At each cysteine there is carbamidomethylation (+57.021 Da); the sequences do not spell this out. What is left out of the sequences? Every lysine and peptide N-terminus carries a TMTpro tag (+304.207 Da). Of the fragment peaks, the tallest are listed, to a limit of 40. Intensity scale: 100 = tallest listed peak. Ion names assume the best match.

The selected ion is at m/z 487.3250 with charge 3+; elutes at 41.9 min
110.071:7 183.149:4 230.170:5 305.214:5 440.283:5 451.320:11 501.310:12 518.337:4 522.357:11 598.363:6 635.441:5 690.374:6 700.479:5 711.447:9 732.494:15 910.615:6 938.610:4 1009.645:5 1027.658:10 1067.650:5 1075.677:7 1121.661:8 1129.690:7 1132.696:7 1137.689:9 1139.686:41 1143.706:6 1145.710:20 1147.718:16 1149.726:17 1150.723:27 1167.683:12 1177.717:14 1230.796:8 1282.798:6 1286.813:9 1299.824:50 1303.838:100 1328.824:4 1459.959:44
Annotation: 305.214 -> whole tag, 451.320 -> y(1), 501.310 -> b(2)-NH3, 518.337 -> b(2), 522.357 -> y(2), 598.363 -> b(3)-NH3, 635.441 -> y(3), 711.447 -> b(4)-NH3, 732.494 -> y(4), 910.615 -> a(6), 938.610 -> b(6), 1009.645 -> b(7), 1459.959 -> parent
Likeliest peptide: GRPLPLAK
Estimated confidence: 90%
Mods: only the fixed ones | Mass error: +0.0 ppm | Share of listed intensity explained: 25% | Cleavages seen: 5 of 7 | Order not fixed by the main ion series: G1-R2, P3-L4

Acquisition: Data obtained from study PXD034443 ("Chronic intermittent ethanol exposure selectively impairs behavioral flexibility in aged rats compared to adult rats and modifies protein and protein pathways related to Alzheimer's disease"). The sample originates from Rattus norvegicus. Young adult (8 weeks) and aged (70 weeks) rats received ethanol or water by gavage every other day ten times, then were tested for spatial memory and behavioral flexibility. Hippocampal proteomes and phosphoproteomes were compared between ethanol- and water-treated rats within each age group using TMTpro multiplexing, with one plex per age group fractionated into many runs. Experimental condition: material: hippocampus; time: young adult (8 weeks old at start); tmt mix: ethanol gavage and water gavage rats; fraction: 19. The proteins underwent trypsin digestion. The spectra were recorded on Q Exactive HF.